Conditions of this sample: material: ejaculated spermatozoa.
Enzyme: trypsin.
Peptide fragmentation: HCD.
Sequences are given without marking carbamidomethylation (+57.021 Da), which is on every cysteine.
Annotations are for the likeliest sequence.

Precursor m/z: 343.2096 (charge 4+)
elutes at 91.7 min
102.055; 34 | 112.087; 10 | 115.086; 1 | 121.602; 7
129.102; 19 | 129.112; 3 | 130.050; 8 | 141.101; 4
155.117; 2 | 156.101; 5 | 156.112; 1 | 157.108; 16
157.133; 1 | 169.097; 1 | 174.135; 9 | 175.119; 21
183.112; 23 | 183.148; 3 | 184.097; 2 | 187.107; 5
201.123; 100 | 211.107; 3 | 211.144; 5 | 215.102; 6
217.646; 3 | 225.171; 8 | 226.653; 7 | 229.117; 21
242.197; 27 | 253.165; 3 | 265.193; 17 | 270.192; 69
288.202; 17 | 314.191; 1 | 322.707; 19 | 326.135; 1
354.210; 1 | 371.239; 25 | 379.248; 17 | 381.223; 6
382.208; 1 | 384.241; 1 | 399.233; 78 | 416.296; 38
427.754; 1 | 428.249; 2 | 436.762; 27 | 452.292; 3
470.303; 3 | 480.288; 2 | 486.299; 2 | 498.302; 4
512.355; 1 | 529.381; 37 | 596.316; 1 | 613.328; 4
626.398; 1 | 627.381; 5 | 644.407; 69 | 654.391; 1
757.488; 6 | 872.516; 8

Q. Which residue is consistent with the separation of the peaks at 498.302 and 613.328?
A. It works out to 115.026, which fits aspartate (D) (residue mass 115.027).

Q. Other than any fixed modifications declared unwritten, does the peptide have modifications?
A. The answer is no.

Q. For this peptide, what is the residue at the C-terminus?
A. R (arginine).

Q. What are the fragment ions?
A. 175.119 is y(1) +R, 288.202 is y(2) +I, 416.296 is y(3) +K, 529.381 is y(4) +I, 265.193 is y(4) 2+, 644.407 is y(5) +D, 322.707 is y(5) 2+, 757.488 is y(6) +I, 379.248 is y(6) 2+, 872.516 is y(7) +D, 436.762 is y(7) 2+, 486.299 is y(8) 2+ +V, 270.192 is b(2) +RL, 399.233 is b(3) +E, 498.302 is b(4) +V, 613.328 is b(5) +D, 157.108 is y(1)-H2O, 512.355 is y(4)-NH3, 626.398 is y(5)-H2O, 627.381 is y(5)-NH3, 314.191 is y(5)-NH3 2+, 427.754 is y(7)-H2O 2+, 428.249 is y(7)-NH3 2+, 381.223 is b(3)-H2O, 382.208 is b(3)-NH3, 480.288 is b(4)-H2O, 129.112 is a(1), 242.197 is a(2), 371.239 is a(3), 187.107 is int. VD-CO, 201.123 is int. EV-CO, 211.107 is int. EV-H2O, 215.102 is int. VD, 229.117 is int. EV, 102.055 is immonium E, 112.087 is immonium R-NH3

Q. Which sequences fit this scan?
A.
- RLEVDIDIKIR | near certain

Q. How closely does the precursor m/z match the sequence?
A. A theoretical m/z of 343.2095 puts the error at +0.3 ppm.

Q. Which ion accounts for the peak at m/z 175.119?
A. The ion observed at m/z 175.119 is y(1). It represents the last residue (R), charge 1+.

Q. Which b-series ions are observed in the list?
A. b2, b3, b4 and b5.

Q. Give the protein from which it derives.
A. Fibrinogen alpha chain (FGA, P02671), residues 168 to 178.